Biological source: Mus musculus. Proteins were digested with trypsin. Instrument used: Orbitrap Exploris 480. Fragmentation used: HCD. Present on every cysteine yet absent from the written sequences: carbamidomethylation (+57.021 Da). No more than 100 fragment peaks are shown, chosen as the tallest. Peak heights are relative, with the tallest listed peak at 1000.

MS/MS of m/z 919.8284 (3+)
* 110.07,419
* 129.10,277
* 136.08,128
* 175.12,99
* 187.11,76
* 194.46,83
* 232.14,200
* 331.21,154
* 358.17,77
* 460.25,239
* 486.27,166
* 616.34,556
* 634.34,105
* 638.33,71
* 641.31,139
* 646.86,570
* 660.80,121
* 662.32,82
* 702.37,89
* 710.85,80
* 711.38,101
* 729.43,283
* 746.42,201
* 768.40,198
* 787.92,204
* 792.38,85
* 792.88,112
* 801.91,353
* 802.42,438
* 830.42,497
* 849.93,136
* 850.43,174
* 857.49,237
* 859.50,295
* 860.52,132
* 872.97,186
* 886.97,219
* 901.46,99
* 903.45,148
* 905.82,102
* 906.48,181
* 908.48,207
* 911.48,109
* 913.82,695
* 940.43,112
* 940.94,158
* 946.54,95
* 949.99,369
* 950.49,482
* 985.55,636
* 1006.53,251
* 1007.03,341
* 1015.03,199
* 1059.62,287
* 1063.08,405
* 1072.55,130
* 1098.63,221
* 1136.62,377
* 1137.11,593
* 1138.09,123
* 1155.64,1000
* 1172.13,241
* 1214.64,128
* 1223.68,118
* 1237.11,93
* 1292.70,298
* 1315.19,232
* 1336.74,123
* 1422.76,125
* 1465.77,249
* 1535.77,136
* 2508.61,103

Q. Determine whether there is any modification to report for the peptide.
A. No modification to report.

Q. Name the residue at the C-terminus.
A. R, arginine.

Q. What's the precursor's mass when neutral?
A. From (m/z − 1.00728) × 3 we get 2756.463 Da.

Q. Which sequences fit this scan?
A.
- KGTQAFLLSLYNEHGIQQLGVEVGR: high, 99%

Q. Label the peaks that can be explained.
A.
mz,ion
175.12,y1
232.14,y2
331.21,y3
460.25,y4
616.34,y6
729.43,y7
857.49,y8
985.55,y9
1098.63,y10
1155.64,y11
1292.70,y12
646.86,y12^2+
711.38,y13^2+
1535.77,y14
768.40,y14^2+
849.93,y15^2+
906.48,y16^2+
949.99,y17^2+
1006.53,y18^2+
1063.08,y19^2+
1136.62,y20^2+
1172.13,y21^2+
1315.19,y24^2+
486.27,b5
746.42,b7
859.50,b8
946.54,b9
1059.62,b10
1336.74,b12
1465.77,b13
801.91,b14^2+
830.42,b15^2+
886.97,b16^2+
1015.03,b18^2+
702.37,y13-H2O^2+
913.82,precursor-H2O^3+
358.17,internal-GTQA
110.07,immonium H
136.08,immonium Y
850.43,y15^2+ iso1
950.49,y17^2+ iso1
1007.03,y18^2+ iso1

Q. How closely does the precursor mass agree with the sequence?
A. The error is +0.9 ppm, given a calculated m/z of 919.8276.

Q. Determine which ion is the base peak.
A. The ion at m/z 1155.64 is y11, corresponding to the last 11 residues (GIQQLGVEVGR), charge 1+.